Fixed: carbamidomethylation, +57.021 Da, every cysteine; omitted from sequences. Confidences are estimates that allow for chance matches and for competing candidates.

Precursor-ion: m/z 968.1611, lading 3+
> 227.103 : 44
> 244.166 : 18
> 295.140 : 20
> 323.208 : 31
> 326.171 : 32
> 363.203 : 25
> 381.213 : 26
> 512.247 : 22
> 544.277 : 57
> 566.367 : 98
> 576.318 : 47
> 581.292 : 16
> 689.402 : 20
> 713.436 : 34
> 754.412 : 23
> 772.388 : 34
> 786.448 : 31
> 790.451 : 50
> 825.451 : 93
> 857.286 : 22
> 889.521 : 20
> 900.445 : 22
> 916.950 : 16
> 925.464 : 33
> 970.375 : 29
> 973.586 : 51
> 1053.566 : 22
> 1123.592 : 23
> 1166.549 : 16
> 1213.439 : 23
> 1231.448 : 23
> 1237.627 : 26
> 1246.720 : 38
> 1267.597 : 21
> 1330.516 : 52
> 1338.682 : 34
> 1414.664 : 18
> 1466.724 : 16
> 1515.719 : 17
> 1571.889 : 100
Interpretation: [Delta:H(2)C(2)]-TTPPSVYPLAPGSAAQTNSM[Oxidation]VTLGCLVK 35%
Observed mass: 2901.461 Da
Fragment assignments: b3 (326.17), int. PPSV (381.21), int. PGSAAQ (512.25), int. PPSVY (544.28), y5 (576.32), y6 (689.40), b7 (772.39), y7 (790.45), y8 (889.52), y18-17^2 (916.95), y18^2 (925.46), b10 (1053.57), y10 (1123.59), y11 (1237.63), y12 (1338.68), y13 (1466.72)

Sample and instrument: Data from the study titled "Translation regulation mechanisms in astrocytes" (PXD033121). The sample material stems from Mus musculus. The proteins underwent trypsin digestion. MS instrument: Q Exactive HF | fragmentation: HCD.